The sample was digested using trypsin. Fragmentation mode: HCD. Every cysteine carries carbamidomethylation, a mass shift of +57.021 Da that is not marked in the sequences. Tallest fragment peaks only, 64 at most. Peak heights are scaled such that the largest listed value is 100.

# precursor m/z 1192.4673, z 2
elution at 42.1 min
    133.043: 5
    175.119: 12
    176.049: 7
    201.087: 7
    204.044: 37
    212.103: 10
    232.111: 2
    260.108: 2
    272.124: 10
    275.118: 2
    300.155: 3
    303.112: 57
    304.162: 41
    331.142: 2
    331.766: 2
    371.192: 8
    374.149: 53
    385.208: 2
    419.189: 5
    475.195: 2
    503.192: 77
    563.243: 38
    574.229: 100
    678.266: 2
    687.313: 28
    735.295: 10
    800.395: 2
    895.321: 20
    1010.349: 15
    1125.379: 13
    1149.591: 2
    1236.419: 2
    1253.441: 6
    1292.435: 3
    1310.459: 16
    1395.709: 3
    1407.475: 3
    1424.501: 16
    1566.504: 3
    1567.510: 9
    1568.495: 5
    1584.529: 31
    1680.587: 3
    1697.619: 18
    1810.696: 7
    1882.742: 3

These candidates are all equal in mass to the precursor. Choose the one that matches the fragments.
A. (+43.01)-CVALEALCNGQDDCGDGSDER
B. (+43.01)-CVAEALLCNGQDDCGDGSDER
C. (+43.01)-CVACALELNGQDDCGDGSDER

Option B: (+43.01)-CVAEALLCNGQDDCGDGSDER.

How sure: 0.90
Peak annotations: 133.043 is imm. C(cam) | 175.119 is y1 | 176.049 is a1 | 201.087 is int AE | 204.044 is b1 | 272.124 is int AEA | 275.118 is a2 | 300.155 is int VAE | 303.112 is b2 | 304.162 is y2 | 371.192 is int VAEA | 374.149 is b3 | 385.208 is int AEAL | 419.189 is y3 | 475.195 is a4 | 503.192 is b4 | 563.243 is y5 | 574.229 is b5 | 678.266 is y6 | 687.313 is b6 | 735.295 is y7 | 800.395 is b7 | 895.321 is y8 | 1010.349 is y9 | 1125.379 is y10 | 1236.419 is y11-NH3 | 1253.441 is y11 | 1292.435 is y12-H2O | 1310.459 is y12 | 1407.475 is y13-NH3 | 1424.501 is y13 | 1567.510 is y14-NH3 | 1584.529 is y14 | 1680.587 is y15-NH3 | 1697.619 is y15 | 1810.696 is y16